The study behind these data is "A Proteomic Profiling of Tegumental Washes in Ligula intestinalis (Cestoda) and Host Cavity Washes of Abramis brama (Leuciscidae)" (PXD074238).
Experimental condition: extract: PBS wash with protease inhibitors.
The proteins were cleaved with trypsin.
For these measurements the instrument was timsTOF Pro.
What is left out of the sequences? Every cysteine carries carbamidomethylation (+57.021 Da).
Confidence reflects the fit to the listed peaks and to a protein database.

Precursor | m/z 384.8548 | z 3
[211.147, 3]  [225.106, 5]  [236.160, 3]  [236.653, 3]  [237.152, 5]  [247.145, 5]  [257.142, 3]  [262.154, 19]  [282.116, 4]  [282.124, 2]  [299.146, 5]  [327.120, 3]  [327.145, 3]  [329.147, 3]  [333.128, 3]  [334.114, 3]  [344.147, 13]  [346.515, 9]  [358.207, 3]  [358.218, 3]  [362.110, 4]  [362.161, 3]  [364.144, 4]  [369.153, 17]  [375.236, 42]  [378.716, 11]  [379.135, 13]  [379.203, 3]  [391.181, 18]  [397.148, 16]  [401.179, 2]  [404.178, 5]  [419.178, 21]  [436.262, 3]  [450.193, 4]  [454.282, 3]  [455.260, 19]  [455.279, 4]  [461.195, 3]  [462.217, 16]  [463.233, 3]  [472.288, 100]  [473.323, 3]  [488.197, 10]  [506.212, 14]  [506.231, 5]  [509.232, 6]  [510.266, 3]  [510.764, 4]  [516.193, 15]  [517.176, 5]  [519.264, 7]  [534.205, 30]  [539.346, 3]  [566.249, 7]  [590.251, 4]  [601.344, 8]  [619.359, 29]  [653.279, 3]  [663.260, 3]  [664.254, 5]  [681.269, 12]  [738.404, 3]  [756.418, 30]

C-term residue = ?
R, arginine.

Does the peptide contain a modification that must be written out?
No reportable modification.

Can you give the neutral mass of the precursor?
1151.543 Da, the result of (m/z minus 1.00728) times 3.

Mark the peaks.
262.154 y2, 344.147 SHH-18 internal, 346.515 y9^3, 358.207 y3-17, 362.161 SHH internal, 369.153 a4, 375.236 y3, 378.716 y6^2, 379.135 b4-18, 397.148 b4, 419.178 GSHH internal, 454.282 y4-18, 455.260 y4-17, 472.288 y4, 506.212 a5, 510.266 y9-18^2, 510.764 y9-17^2, 516.193 b5-18, 519.264 y9^2, 534.205 b5, 601.344 y5-18, 619.359 y5, 653.279 a6, 663.260 b6-18, 681.269 b6, 738.404 y6-18, 756.418 y6

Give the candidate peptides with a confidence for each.
DGSHHFPISR
How sure: 0.99